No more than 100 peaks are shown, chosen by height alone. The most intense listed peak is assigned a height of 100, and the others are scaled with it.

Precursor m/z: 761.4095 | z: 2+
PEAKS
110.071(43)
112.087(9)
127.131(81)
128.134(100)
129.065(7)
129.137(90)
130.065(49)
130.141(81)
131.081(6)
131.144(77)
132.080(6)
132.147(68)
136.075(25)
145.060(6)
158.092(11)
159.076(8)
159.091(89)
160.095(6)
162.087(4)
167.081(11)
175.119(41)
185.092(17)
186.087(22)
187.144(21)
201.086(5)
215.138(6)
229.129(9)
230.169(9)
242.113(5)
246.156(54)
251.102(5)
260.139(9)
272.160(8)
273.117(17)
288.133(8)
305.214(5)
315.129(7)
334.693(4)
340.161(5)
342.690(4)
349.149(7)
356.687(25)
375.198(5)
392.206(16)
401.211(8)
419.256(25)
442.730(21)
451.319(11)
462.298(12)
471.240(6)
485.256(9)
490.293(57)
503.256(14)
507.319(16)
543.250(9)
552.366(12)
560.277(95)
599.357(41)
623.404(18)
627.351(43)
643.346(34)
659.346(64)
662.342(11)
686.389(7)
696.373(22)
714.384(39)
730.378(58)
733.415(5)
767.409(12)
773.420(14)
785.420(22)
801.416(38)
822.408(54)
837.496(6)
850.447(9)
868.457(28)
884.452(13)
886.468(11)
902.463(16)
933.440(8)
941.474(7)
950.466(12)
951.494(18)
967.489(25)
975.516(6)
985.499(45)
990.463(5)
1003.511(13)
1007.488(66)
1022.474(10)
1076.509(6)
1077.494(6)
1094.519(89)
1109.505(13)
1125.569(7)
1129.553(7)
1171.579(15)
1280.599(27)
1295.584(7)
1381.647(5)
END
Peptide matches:
- TIGYSYDVATK[TMTpro]: possible
Observed mass: 1520.804 Da
Fragment ions:
m/z 451.319: y1
m/z 552.366: y2
m/z 623.404: y3
m/z 837.496: y5
m/z 419.256: y5++
m/z 215.138: b2
m/z 272.160: b3
m/z 187.144: a2
m/z 136.075: imm(Y)
m/z 305.214: intact tag
m/z 127.131: tag reporter
m/z 128.134: tag reporter
m/z 129.137: tag reporter
m/z 130.141: tag reporter
m/z 131.144: tag reporter
m/z 132.147: tag reporter

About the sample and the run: The protease used was trypsin. Data were collected on Orbitrap Exploris 480. Where isotope peaks gave a fragment's charge, it was converted to its singly charged m/z.